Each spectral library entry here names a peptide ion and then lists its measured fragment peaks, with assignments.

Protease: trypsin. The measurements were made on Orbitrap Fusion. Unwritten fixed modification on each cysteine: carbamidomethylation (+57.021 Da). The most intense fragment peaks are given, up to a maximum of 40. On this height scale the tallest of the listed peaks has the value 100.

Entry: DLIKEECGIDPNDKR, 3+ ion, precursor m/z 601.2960
173.092 11
175.119 40 y1
185.164 12
201.123 64 a2
212.139 14
214.118 10
215.139 10
219.149 11
229.117 36 b2
242.186 10 IK internal
247.143 9
249.123 18
277.117 25
303.213 59 y2
315.171 50 y5^2
348.154 19
470.259 33
509.310 24
532.283 17 y4
542.329 10
560.826 14
569.342 66
585.370 33
592.817 12
612.306 10 y5-17
629.336 100 y5
639.381 51
699.412 13
710.418 12
744.364 25 y6
802.428 10
813.456 25
832.350 16
844.395 12
914.467 9 y8
926.538 48
945.440 19 b8
957.466 12
988.500 10
1009.571 33
Probability: 99%

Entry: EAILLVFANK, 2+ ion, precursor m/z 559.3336
84.044 11 E-18 immonium
84.081 5 K-17 immonium
86.096 100 L/I immonium
86.102 4
86.556 3
92.079 9
120.080 24 F immonium
120.818 3
129.101 10 y1-18
136.075 6
147.112 3 y1
155.080 5
157.133 3
173.092 5 a2
183.075 3 b2-18
183.147 3
199.179 5 IL-28 internal
201.086 25 b2
213.158 4 LV internal
227.174 5 IL internal
247.143 4 VF internal
261.154 4 y2
296.159 4 b3-18
332.190 5 y3
479.259 12 y4
550.274 4
578.325 10 y5
662.010 3
691.407 11 y6
746.845 4
804.489 4 y7
Probability: 99%